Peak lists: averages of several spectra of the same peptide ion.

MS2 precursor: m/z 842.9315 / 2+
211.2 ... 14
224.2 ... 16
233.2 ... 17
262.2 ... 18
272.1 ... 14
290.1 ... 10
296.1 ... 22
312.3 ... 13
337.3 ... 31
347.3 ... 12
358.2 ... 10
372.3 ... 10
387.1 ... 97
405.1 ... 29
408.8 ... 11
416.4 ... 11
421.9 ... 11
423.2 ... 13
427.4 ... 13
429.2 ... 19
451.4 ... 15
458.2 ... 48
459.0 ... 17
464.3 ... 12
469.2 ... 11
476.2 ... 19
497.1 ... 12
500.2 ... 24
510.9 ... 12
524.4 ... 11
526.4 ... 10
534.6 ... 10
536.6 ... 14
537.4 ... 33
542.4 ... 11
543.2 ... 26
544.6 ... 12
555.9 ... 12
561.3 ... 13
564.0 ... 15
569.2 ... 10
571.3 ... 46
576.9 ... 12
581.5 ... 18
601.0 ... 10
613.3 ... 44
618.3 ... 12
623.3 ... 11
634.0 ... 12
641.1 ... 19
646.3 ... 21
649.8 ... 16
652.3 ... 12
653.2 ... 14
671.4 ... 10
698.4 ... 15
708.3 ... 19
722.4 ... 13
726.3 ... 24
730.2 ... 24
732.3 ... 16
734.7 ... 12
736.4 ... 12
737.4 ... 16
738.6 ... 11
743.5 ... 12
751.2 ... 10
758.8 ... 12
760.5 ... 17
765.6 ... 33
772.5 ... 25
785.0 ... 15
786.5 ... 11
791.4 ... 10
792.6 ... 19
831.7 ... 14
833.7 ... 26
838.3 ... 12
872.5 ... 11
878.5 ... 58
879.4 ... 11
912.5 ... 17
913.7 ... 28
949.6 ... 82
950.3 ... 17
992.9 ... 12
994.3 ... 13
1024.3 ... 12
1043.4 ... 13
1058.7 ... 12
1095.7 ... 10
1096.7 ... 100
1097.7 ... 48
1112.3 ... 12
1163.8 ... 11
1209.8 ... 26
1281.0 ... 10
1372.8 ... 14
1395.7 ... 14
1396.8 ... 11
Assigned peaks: y(3) = 337.3, y(5) = 537.4, y(6) = 652.3, y(7) = 765.6, y(8) = 878.5, y(9) = 949.6, y(10) = 1096.7, y(11) = 1209.8, y(12)²⁺ = 641.1, y(13) = 1395.7, y(13)²⁺ = 698.4, b(2) = 290.1, b(3) = 405.1, b(4) = 476.2, b(6) = 736.4, b(2)-H2O = 272.1, b(3)-H2O = 387.1, b(4)-H2O = 458.2, b(5)-H2O = 571.3, a(2) = 262.2, a(5) = 561.3, a(6) = 708.3, b(4)-H2O+i = 459.0, y(8)+i = 879.4, y(10)+i = 1097.7, y(13)+i = 1396.8
Leading candidate: EC[Carbamidomethyl]DALFALLDAEL[Label:13C(6)]AK - 0.99
Chemical formula: C68[13C]6H119N17O25S
Calculated mass: 1683.8485 Da
Share of listed intensity explained: 44%
Backbone bonds with an ion: 10 of 14
Protein match: Glutathione S-transferase GstB (gstB, P0ACA7)
Location: 136-150

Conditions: organism=Escherichia coli. The peptide ions were fragmented by HCD. Fragment tolerance: 0.5 m/z.